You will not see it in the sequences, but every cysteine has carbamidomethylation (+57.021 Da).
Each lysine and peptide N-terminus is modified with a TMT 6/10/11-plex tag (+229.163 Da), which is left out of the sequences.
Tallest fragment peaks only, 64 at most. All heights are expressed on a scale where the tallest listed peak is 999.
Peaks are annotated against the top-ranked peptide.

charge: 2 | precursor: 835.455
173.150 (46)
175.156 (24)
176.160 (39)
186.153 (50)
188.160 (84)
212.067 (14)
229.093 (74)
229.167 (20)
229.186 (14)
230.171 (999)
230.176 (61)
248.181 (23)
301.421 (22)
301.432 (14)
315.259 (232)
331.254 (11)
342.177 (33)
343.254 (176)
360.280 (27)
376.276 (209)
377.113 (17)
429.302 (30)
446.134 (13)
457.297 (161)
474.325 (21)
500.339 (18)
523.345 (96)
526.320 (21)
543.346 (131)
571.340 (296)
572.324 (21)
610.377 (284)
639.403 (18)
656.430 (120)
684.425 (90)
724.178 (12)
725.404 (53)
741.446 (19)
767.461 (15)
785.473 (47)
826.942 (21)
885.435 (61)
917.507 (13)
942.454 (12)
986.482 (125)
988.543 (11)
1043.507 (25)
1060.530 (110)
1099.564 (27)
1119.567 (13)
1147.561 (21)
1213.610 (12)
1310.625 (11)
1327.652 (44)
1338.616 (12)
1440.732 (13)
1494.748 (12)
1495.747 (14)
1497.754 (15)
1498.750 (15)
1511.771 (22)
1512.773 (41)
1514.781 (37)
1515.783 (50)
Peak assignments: 230.171: intact tag | 571.340: b3 | 610.377: y3 | 315.259: a1 | 376.276: y1 | 343.254: b1 | 457.297: b2 | 543.346: a3 | 986.482: y6 | 656.430: a4 | 1060.530: b7 | 523.345: y2 | 684.425: b4 | 229.093: internal NN | 885.435: y5 | 725.404: y4 | 785.473: b5 | 1327.652: y9 | 342.177: internal NNI | 429.302: a2 | 1099.564: y7 | 1043.507: b7-NH3 | 1147.561: b8 | 826.942: prec-NH3++ | 377.113: internal TCD | 767.461: b5-H2O | 1119.567: a8 | 1213.610: y8 | 1310.625: y9-NH3
Candidates:
  INNITCDSFK, probability 99%
Modified residues: only the fixed ones | Chemical formula: C67[13C]8H122N16[15N]2O22S | Protein match: Phytanoyl-CoA hydroxylase-interacting protein-like (Phyhipl, Q8BGT8) | Organism: Mus musculus | Measured neutral mass: 1668.895 Da

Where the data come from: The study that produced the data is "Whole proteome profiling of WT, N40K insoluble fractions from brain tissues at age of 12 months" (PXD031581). The origin of the sample is Mus musculus. Sample conditions: run type: fraction series; material: hippocampus; time: 12 months of age; extract: RIPA-insoluble fraction (8 M urea, 2% SDS); tmt mix: wild type and N40K transgenic; fraction: 15. The peptides come from proteins digested with trypsin. Instrument used: Q Exactive HF. Fragmentation used: HCD.